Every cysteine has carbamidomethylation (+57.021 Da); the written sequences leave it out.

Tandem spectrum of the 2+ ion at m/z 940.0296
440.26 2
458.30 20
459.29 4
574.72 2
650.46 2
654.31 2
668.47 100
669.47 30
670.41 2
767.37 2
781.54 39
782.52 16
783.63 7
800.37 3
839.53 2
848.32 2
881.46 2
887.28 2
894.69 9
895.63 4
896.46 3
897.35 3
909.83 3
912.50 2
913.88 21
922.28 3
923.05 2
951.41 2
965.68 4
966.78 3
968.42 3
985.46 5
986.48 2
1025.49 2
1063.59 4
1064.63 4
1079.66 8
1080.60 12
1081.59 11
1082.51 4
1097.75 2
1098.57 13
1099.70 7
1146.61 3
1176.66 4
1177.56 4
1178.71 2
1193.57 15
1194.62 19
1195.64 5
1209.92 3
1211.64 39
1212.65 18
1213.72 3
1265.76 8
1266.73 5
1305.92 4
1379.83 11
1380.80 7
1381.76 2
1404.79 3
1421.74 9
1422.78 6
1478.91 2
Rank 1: ALESVNGENAIIPLPTIK
Estimated probability: 0.99
Formula: C84H143N21O27 | Calculated mass: 1878.0462 Da | Mass error: -0.8 ppm | Bond coverage: 8 of 17 | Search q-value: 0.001 | Protein: Eukaryotic translation initiation factor 2-alpha kinase 3 (Eif2ak3, Q9Z2B5) | Order not shown by the fragments: A1-V5, G7-E8, P13-L14, P15-K18
Peaks accounted for:
440.26 2 y4-18
458.30 20 y4
459.29 4 y4 isotope
574.72 2 ?
650.46 2 y6-18
654.31 2 b7-17
668.47 100 y6
669.47 30 y6 isotope
670.41 2 ?
767.37 2 ?
781.54 39 y7
782.52 16 y7 isotope
783.63 7 ?
800.37 3 b8
839.53 2 ?
848.32 2 ?
881.46 2 ?
887.28 2 ?
894.69 9 y8
895.63 4 y8 isotope
896.46 3 ?
897.35 3 b9-17
909.83 3 ?
912.50 2 ?
913.88 21 ?
922.28 3 ?
923.05 2 ?
951.41 2 ?
965.68 4 y9
966.78 3 y9 isotope
968.42 3 b10-17
985.46 5 b10
986.48 2 b10 isotope
1025.49 2 ?
1063.59 4 ?
1064.63 4 ?
1079.66 8 y10
1080.60 12 b11-18
1081.59 11 ?
1082.51 4 ?
1097.75 2 ?
1098.57 13 b11
1099.70 7 b11 isotope
1146.61 3 ?
1176.66 4 ?
1177.56 4 ?
1178.71 2 ?
1193.57 15 b12-18
1194.62 19 b12-17
1195.64 5 b12-17 isotope
1209.92 3 ?
1211.64 39 b12
1212.65 18 b12 isotope
1213.72 3 ?
1265.76 8 y12
1266.73 5 y12 isotope
1305.92 4 ?
1379.83 11 y13
1380.80 7 y13 isotope
1381.76 2 ?
1404.79 3 b14-17
1421.74 9 b14
1422.78 6 b14 isotope
1478.91 2 ?

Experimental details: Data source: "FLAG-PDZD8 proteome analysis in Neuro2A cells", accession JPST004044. The sample originates from Mus musculus. Proteins were subjected to digestion with trypsin. Run on LTQ Orbitrap. Expect fragment mass errors of up to 0.5 m/z.